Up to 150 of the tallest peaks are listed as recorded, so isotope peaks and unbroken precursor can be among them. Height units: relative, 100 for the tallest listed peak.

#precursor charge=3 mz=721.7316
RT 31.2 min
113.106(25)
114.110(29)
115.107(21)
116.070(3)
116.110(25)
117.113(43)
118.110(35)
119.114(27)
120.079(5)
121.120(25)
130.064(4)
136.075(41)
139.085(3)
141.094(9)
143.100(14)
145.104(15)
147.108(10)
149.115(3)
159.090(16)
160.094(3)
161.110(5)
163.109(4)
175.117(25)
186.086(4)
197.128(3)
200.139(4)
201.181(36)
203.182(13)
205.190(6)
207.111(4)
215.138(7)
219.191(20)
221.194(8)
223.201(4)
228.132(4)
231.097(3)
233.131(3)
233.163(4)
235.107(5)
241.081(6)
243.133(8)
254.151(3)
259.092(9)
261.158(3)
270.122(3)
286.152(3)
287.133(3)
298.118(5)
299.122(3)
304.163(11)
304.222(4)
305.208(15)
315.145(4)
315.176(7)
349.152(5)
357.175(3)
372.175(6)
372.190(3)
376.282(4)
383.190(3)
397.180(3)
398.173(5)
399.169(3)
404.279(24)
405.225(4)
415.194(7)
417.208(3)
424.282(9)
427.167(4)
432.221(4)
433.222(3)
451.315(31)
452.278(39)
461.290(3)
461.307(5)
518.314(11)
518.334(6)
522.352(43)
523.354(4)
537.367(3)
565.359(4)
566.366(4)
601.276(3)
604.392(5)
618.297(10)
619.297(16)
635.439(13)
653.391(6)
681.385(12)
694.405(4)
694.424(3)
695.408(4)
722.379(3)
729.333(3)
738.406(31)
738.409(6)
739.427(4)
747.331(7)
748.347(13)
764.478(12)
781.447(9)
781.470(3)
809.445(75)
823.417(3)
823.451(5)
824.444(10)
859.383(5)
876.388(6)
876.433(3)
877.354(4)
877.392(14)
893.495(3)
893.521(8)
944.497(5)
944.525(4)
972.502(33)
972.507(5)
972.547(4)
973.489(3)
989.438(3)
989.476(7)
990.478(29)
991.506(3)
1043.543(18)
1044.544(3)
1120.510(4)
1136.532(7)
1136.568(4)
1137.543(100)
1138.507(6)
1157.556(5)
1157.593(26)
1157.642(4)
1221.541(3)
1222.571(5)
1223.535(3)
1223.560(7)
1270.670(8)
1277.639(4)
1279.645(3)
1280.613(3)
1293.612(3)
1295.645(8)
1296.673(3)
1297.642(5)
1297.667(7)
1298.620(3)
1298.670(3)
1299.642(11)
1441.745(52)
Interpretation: [iTRAQ8plex]-VGGYGAYANLEEIAK[iTRAQ8plex]
Estimated probability: 0.99
PTMs: an iTRAQ 8-plex tag on the N-terminus and an iTRAQ 8-plex tag on K15; Chemical formula: C84[13C]14H155N23[15N]2O29; Theoretical neutral mass: 2162.1833 Da; Mass error: -4.8 ppm; Explained intensity: 39%; Bond coverage: 14 of 14; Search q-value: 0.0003; Neutral mass: 2162.173 Da
Fragment ions:
* 451.32 = y1
* 522.35 = y2
* 635.44 = y3
* 764.48 = y4
* 893.52 = y5
* 823.45 = y12++
* 404.28 = b1
* 461.31 = b2
* 518.31 = b3
* 681.39 = b4
* 738.41 = b5
* 809.45 = b6
* 972.51 = b7
* 1043.54 = b8
* 1157.59 = b9
* 1270.67 = b10
* 376.28 = a1
* 653.39 = a4
* 781.45 = a6
* 349.15 = int YAN
* 357.18 = int NLE
* 372.18 = int LEE
* 136.08 = Y immonium
* 113.11 = reporter
* 114.11 = reporter
* 115.11 = reporter
* 116.11 = reporter
* 117.11 = reporter
* 118.11 = reporter
* 119.11 = reporter
* 121.12 = reporter
* 523.35 = y2 13C
* 1044.54 = b8 13C
Probably co-isolated: [iTRAQ8plex]-FIEEWQER (2+, m/z 720.87): y1 175.12, y2 304.16, y3 432.22, y4 618.30, b3 694.41, y6 876.39

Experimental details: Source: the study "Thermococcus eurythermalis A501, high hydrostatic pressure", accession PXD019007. Taxonomy: Thermococcus eurythermalis. Quantitative proteomics of the hyperthermophilic, piezophilic archaeon Thermococcus eurythermalis A501 under extreme stresses, here high hydrostatic pressure. Cells grown at 40 MPa (at 85°C and 95°C) were compared with the optimal condition (85°C, pH 7, 2.3% NaCl, 10 MPa), using quadruplicate cultures and 8-plex iTRAQ labelling. The sample: strain: A501; material: cells; medium: Thermococcales rich medium; genome: CP008887-CP008888. Proteins were digested with trypsin. Instrument of acquisition: TripleTOF 5600.